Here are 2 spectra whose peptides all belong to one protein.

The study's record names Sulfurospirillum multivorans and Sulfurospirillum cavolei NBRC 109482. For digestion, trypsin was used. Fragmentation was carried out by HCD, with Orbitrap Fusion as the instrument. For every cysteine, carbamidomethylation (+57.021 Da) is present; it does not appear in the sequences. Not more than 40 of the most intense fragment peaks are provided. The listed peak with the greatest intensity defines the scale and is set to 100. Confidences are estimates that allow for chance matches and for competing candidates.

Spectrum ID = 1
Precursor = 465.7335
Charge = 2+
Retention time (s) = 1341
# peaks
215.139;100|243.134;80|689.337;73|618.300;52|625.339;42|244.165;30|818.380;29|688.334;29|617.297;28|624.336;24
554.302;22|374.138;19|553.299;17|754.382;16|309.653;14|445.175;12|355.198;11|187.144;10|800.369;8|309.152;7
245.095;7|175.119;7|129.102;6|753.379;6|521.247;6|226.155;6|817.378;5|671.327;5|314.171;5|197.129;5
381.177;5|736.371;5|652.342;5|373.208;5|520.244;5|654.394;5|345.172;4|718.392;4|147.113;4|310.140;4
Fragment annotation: a2 (215.139); b2 (243.134); y2 (244.165); y6 (688.334); y5 (617.297); y6-CH4SO (624.336); PM[Oxidation]E internal (374.138); y5-CH4SO (553.299); EAPM[Oxidation] internal (445.175); y3-H2O (355.198); y5++ (309.152); PM[Oxidation] internal (245.095); y1-H2O (129.102); y7-CH4SO (753.379); y2-H2O (226.155); y7 (817.378); b3 (314.171); y3 (373.208); y4 (520.244); y1 (147.113)
Match: LEAPM[Oxidation]EPK
Match confidence: 99%

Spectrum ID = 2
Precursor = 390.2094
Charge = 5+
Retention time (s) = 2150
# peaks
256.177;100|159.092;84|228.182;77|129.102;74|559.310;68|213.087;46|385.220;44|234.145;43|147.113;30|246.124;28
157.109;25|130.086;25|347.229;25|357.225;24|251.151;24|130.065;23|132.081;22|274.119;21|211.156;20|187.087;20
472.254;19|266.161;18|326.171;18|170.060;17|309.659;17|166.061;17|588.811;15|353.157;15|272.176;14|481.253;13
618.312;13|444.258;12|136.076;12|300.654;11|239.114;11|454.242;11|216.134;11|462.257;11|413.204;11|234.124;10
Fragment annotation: b2 (256.177); immonium W (159.092); a2 (228.182); y1-H2O (129.102); y5 (559.310); PD internal (213.087); b3 (385.220); y2 (234.145); y1 (147.113); SW-CO internal (246.124); y1-NH3 (130.086); y3 (347.229); a3 (357.225); IH internal (251.151); SW internal (274.119); b4 (472.254); HK internal (266.161); PDI internal (326.171); y10++ (588.811); HTN internal (353.157); TNHK internal (481.253); a4 (444.258); HT internal (239.114); b4-H2O (454.242); y2-H2O (216.134); y4 (462.257); PDIS internal (413.204)
Match: RVESWIHTNHKPDISK
Match confidence: 99%

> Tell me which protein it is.
Fumarate reductase iron-sulfur subunit (frdB, A0AA86ALI7, Sulfurospirillum multivorans).

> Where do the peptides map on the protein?
RVESWIHTNHKPDISK (108-123), LEAPMEPK (124-131).

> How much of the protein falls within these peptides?
covered=24; length=230 residues; coverage=10%